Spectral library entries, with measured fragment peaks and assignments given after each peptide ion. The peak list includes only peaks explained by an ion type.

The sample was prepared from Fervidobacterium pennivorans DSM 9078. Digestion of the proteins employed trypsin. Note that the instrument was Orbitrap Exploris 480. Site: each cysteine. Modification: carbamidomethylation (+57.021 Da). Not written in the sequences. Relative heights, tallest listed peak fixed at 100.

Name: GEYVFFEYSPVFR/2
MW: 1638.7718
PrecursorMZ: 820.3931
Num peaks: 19
120.081 37 imm F
136.076 100 imm Y
159.076 5 a2
175.119 16 y1
187.071 15 b2
235.144 17 int YV-28
247.144 7 int VF
263.139 7 int YV
277.118 6 int FE
350.134 47 b3
421.204 6 a4
449.200 8 b4
518.311 14 y4
605.340 18 y5
768.403 33 y6
897.446 39 y7
1044.512 60 y8
1191.581 78 y9
1290.650 12 y10
Confidence: 0.99

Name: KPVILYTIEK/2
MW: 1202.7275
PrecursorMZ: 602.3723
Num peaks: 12
129.102 100 y1-18
130.086 21 y1-17
136.075 41 imm Y
147.113 38 y1
258.144 22 y2-18
276.159 15 y2
371.233 13 y3-18
653.349 11 y5
766.432 19 y6
879.518 26 y7
978.597 16 y8
1075.641 31 y9
Confidence: 0.99

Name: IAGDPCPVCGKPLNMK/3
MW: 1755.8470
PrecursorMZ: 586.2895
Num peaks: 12
129.102 100 y1-18
147.112 18 y1
157.133 85 a2
185.128 44 b2
242.150 22 b3
572.303 26 y10(2+)
602.333 34 y5
652.318 14 y11(2+)
700.846 30 y12(2+)
787.456 13 y7
947.480 30 y8
1143.601 71 y10
Confidence: 0.99